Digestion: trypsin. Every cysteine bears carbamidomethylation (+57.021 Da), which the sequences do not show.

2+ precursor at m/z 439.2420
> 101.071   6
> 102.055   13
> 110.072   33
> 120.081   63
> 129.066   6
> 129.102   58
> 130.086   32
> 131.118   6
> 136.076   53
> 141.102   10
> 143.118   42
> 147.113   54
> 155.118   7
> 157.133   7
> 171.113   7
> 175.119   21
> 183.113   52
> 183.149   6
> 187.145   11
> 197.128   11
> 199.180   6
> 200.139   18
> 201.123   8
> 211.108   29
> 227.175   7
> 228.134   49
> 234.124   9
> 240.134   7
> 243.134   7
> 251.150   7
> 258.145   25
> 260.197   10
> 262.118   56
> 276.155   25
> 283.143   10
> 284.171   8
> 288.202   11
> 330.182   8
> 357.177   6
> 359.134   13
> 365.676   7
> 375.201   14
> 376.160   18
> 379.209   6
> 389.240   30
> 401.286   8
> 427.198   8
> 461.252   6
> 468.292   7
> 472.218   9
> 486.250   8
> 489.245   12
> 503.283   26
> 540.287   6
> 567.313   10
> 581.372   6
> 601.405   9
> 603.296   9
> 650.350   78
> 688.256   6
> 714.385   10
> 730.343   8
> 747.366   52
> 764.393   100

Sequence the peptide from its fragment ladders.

A precursor at m/z 439.2420 with charge 2+ means a neutral mass of 876.469 Da.

y ladder as read from the C-terminus, with water plus a proton (19.018) as the base:
y1 147.113: +128.095 = K
y2 276.155: +129.042 = E
y3 389.240: +113.085 = L/I
y4 503.283: +114.043 = N
y5 650.350: +147.067 = F
y6 764.393: +114.043 = N
Subtract the last y ion from the whole peptide (MH+): 113.08 = L/I

b ions in order from the N-terminus, measured from a proton (1.007):
b2 228.134: +227.127 = a mass that would fit A + R, or L/I + N, or Q + V
b3 375.201: +147.067 = F
b4 489.245: +114.044 = N
From the final b ion to the full peptide (MH+, water subtracted): 370.22 = a gap, not read here

Result: LNFNLEK, 876.471 Da (calculated). These steps cannot tell L from I.

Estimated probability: 0.99
Peak assignments: 147.113 (y1), 276.155 (y2), 389.240 (y3), 503.283 (y4), 650.350 (y5), 764.393 (y6), 228.134 (b2), 375.201 (b3), 489.245 (b4), 129.102 (y1-H2O), 130.086 (y1-NH3), 258.145 (y2-H2O), 747.366 (y6-NH3), 211.108 (b2-NH3), 472.218 (b4-NH3), 200.139 (a2), 461.252 (a4), 234.124 (int NF-CO), 243.134 (int LE), 262.118 (int NF), 357.177 (int NLE), 376.160 (int NFN), 102.055 (immonium E), 120.081 (immonium F)